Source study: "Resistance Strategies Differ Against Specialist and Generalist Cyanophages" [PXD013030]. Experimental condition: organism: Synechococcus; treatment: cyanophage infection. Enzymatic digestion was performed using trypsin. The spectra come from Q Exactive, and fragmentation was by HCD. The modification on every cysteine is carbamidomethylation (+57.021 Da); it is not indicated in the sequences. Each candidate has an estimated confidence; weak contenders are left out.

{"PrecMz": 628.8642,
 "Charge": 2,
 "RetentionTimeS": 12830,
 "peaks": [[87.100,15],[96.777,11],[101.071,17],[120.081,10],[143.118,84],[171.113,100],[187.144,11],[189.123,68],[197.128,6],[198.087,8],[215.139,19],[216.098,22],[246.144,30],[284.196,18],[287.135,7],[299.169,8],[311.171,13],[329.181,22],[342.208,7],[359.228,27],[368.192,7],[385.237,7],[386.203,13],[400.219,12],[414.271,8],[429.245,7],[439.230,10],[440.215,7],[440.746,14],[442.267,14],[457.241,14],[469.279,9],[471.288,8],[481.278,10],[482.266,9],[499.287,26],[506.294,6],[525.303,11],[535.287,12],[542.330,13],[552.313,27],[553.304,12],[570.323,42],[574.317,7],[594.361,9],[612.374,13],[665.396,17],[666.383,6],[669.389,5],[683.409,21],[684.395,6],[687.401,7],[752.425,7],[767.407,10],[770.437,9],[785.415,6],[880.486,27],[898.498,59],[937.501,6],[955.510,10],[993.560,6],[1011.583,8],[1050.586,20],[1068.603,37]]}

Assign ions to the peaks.
Q immonium	101.071
y2-H2O	171.113
a2	187.144
y2	189.123
b2-H2O	197.128
int. SQ-H2O	198.087
b2	215.139
int. SQ	216.098
y3	246.144
int. GIL	284.196
int. TGQ	287.135
int. QGI	299.169
int. LSQ-H2O	311.171
int. LSQ	329.181
y4	359.228
int. SQIG	386.203
b4	400.219
a5	429.245
b5-H2O	439.230
b5-NH3	440.215
int. ILSQ	442.267
b5	457.241
a6	542.330
b6-H2O	552.313
b6-NH3	553.304
b6	570.323
y6	574.317
b7-H2O	665.396
b7-NH3	666.383
y7-H2O	669.389
b7	683.409
y7	687.401
b8-H2O	752.425
b8	770.437
b9-H2O	880.486
b9	898.498
b10	1011.583
b11-H2O	1050.586
b11	1068.603

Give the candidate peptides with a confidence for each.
{"LTGQGILSQIGLG": "99%"}

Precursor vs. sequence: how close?
The calculated m/z is 628.8641, so the error is +0.2 ppm.